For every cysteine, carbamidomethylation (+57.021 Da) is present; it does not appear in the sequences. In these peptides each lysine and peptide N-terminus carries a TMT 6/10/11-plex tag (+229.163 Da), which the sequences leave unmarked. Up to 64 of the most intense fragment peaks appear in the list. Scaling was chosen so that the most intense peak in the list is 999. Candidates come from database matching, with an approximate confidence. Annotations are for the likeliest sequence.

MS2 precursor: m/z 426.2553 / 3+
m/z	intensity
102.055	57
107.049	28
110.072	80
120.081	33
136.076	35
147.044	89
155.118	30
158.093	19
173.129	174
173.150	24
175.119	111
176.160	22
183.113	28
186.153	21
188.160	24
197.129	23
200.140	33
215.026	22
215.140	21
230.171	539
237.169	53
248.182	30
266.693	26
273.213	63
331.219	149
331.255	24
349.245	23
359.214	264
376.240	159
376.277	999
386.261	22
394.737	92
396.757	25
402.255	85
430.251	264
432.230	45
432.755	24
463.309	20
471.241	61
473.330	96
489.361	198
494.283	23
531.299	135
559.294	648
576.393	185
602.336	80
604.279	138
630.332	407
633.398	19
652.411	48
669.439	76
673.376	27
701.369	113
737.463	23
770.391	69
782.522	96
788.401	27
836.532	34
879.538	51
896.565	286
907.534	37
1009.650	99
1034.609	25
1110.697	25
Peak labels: [(376.277, "y1"), (489.361, "y2"), (576.393, "y3"), (359.214, "b1"), (430.251, "b2"), (559.294, "b3"), (630.332, "b4"), (701.369, "b5"), (788.401, "b6"), (770.391, "b6-H2O"), (331.219, "a1"), (402.255, "a2"), (531.299, "a3"), (602.336, "a4"), (673.376, "a5"), (102.055, "E immonium"), (230.171, "whole tag")]
Candidate: EAEAASIK - almost certain, 99%
Mods: only the fixed ones | Formula: C50[13C]8H99N11[15N]2O18 | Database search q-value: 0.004 | Protein match: Vinculin (VCL, P18206) | Residues whose order the peaks leave open: none

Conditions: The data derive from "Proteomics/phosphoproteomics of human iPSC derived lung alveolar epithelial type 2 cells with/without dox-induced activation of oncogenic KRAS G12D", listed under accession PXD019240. The sample derives from Homo sapiens. The sample: strain: iPSC line with NKX2-1 GFP and SFTPC tdTomato reporters; material: iPSC-derived alveolar epithelial type 2 cells; genotype: doxycycline-inducible KRAS G12D in AAVS1; extract: whole proteome; tmt mix: doxycycline vs vehicle. The protein sample was treated with trypsin for digestion. Source instrument: Q Exactive HF-X. These are deconvoluted peaks, so an ion of higher charge, the precursor included, can appear at its 1+ m/z.